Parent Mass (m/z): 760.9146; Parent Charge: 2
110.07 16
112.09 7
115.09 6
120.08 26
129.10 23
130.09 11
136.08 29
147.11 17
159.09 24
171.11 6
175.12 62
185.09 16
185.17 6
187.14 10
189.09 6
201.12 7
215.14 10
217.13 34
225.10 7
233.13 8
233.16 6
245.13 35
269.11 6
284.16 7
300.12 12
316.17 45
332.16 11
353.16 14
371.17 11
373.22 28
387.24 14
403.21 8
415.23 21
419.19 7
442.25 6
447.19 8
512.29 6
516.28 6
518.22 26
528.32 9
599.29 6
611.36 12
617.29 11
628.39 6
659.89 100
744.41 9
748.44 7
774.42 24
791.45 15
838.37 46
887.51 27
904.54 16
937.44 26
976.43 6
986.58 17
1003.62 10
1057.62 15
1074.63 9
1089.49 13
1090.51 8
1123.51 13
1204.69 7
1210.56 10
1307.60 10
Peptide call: SDPFAVLYVRPTR (99%)
Calculated mass: 1519.8147 Da | Precursor mass error: -0.0 ppm | Explained intensity: 61% | Neutral mass: 1519.815 Da
Peak identities:
110.07 16 unknown
112.09 7 immonium R-NH3
115.09 6 unknown
120.08 26 immonium F
129.10 23 unknown
130.09 11 unknown
136.08 29 immonium Y
147.11 17 unknown
159.09 24 unknown
171.11 6 AV internal
175.12 62 y1
185.09 16 unknown
185.17 6 unknown
187.14 10 unknown
189.09 6 unknown
201.12 7 unknown
215.14 10 unknown
217.13 34 PF-CO internal
225.10 7 unknown
233.13 8 unknown
233.16 6 unknown
245.13 35 PF internal
269.11 6 unknown
284.16 7 unknown
300.12 12 b3
316.17 45 PFA internal
332.16 11 unknown
353.16 14 unknown
371.17 11 unknown
373.22 28 y3
387.24 14 unknown
403.21 8 unknown
415.23 21 PFAV internal
419.19 7 a4
442.25 6 unknown
447.19 8 b4
512.29 6 y4-NH3
516.28 6 unknown
518.22 26 b5
528.32 9 PFAVL internal
599.29 6 b6-H2O
611.36 12 y10^2
617.29 11 b6
628.39 6 y5
659.89 100 y11^2
744.41 9 unknown
748.44 7 unknown
774.42 24 y6-NH3
791.45 15 y6
838.37 46 unknown
887.51 27 y7-NH3
904.54 16 y7
937.44 26 unknown
976.43 6 unknown
986.58 17 y8-NH3
1003.62 10 y8
1057.62 15 y9-NH3
1074.63 9 y9
1089.49 13 unknown
1090.51 8 unknown
1123.51 13 unknown
1204.69 7 y10-NH3
1210.56 10 unknown
1307.60 10 unknown

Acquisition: Proteins were cut into peptides with trypsin. Acquisition was done on Q Exactive.